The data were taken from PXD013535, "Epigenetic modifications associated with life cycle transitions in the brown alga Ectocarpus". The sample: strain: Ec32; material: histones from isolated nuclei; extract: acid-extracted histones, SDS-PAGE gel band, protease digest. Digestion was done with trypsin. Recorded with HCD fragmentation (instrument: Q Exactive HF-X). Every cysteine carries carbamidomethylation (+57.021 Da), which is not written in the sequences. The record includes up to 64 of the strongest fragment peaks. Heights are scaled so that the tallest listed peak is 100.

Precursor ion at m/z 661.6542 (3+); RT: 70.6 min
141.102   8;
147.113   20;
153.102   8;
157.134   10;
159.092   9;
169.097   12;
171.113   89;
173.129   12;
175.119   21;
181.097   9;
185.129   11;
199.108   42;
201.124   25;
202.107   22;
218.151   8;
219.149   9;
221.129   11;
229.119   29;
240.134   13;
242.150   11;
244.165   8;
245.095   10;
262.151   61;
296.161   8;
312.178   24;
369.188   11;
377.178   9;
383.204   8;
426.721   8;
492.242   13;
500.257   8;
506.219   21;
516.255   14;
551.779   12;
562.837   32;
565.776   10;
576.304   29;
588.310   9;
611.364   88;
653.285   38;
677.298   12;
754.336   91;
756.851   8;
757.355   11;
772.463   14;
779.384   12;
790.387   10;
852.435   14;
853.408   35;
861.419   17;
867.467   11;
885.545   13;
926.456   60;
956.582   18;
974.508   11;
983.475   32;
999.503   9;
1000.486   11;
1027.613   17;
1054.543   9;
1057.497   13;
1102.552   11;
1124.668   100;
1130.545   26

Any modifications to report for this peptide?
The answer is no.

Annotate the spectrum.
y1 = 175.119, y2 = 262.151, y3 = 377.178, int(PER) = 383.204, b9^2+ = 492.242, y4 = 506.219, b10^2+ = 565.776, y5 = 653.285, y6 = 754.336, b7 = 779.384, y7 = 853.408, b8 = 926.456, b9 = 983.475, y9 = 1057.497, a10 = 1102.552, b10 = 1130.545

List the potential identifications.
MPERPPAFGFVTFEDSR (0.99)

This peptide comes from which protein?
RRM domain-containing protein (Esi_0053_0089, D8LPT5), residues 87 to 103.

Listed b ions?
b7, b8, b9 and b10.

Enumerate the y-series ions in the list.
y1, y2, y3, y4, y5, y6, y7 and y9.